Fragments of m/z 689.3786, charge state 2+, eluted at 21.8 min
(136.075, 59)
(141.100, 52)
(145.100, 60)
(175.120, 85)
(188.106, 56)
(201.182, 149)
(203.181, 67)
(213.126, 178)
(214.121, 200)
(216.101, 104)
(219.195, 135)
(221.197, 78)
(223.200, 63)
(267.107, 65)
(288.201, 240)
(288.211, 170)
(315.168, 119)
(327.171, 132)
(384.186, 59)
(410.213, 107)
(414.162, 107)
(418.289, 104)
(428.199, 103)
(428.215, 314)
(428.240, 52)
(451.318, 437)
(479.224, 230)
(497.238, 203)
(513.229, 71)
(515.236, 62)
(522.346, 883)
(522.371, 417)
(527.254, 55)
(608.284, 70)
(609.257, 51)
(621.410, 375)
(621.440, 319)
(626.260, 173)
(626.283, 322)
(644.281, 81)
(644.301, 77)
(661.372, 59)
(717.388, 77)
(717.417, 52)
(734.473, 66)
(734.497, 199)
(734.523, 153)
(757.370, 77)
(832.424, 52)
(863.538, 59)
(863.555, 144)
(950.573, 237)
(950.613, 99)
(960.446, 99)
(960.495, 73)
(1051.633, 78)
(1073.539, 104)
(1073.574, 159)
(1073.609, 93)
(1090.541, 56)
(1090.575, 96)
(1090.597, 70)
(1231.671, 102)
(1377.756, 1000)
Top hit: (ac)-AVNTSELVAK(itraq8), 99%
Molecular formula: C53[13C]7H104N15[15N]O20; Theoretical neutral mass: 1376.7818 Da; Cleavages seen: 8 of 9; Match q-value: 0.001; Protein: Acyl-CoA dehydrogenase IBR3 (Ahy_Scaffold6g108257, A0A444WQ05); Protein's organism: Arachis hypogaea; Neutral mass: 1376.743 Da; Order taken from the database: A1-V2
Interpreted peaks: [(213.126, "b2"), (315.168, "int. VNT"), (327.171, "b3"), (428.215, "b4"), (451.318, "y1"), (497.238, "b5-H2O"), (515.236, "b5"), (522.346, "y2"), (626.283, "b6-H2O"), (644.281, "b6"), (734.497, "y4"), (757.370, "b7"), (863.555, "y5"), (950.573, "y6"), (1051.633, "y7")]

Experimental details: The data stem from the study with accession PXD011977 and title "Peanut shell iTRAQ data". In terms of species, the sample is from Arachis hypogaea. The sample was digested using trypsin. Analysis was carried out on TripleTOF 5600.